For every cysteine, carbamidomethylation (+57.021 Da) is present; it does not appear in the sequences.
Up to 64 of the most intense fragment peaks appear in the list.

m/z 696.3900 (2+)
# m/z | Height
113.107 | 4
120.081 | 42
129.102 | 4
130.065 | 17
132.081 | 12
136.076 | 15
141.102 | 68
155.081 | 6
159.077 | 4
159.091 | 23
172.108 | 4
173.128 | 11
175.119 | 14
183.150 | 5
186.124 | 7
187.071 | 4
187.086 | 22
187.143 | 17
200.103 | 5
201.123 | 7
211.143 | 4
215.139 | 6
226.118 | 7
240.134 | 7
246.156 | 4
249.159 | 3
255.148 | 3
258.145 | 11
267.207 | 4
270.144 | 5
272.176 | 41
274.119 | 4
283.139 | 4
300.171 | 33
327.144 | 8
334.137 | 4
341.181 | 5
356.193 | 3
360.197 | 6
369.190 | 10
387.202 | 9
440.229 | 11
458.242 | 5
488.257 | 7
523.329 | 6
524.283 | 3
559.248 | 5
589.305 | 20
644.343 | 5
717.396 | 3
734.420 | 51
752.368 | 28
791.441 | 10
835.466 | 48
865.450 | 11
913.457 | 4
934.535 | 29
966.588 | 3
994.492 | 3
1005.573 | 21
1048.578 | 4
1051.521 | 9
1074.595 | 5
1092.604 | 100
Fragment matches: y1 +R = 175.119 | y4 +TFT = 524.283 | y6 +PL = 734.420 | y7 +T = 835.466 | y8 +V = 934.535 | y9 +A = 1005.573 | y10 +S = 1092.604 | b2 +LW = 300.171 | b3 +S = 387.202 | b4 +A = 458.242 | y6-NH3 = 717.396 | y10-H2O = 1074.595 | b3-H2O = 369.190 | b4-H2O = 440.229 | a2 = 272.176 | internal-SA = 159.077 | internal-VT-CO = 173.128 | internal-PL-CO = 183.150 | internal-LT-CO = 187.143 | internal-VT = 201.123 | internal-PL = 211.143 | internal-LT = 215.139 | internal-SAV-H2O = 240.134 | internal-SAV = 258.145 | internal-WS = 274.119 | immonium F = 120.081 | immonium W = 159.091
Best match: LWSAVTPLTFTR
Match probability: 0.99
Runners-up: none
Mods: none
Elemental formula: C66H102N16O17
Theoretical neutral mass: 1390.7609 Da
Explained intensity: 61%
Source protein: Matrix metalloproteinase-9 (MMP9, P14780)
Residues: 147-158
Organism: Homo sapiens
Order not shown by the fragments: L1-W2, P7-L8, T9-T11

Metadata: The sample derives from Homo sapiens. Sample conditions: material: urine; clinical group: healthy; extract: protein fraction (ultrafiltration retentate, digested); fraction: fraction 3-5; method: LC-MS/MS, Q Exactive. These are HCD spectra.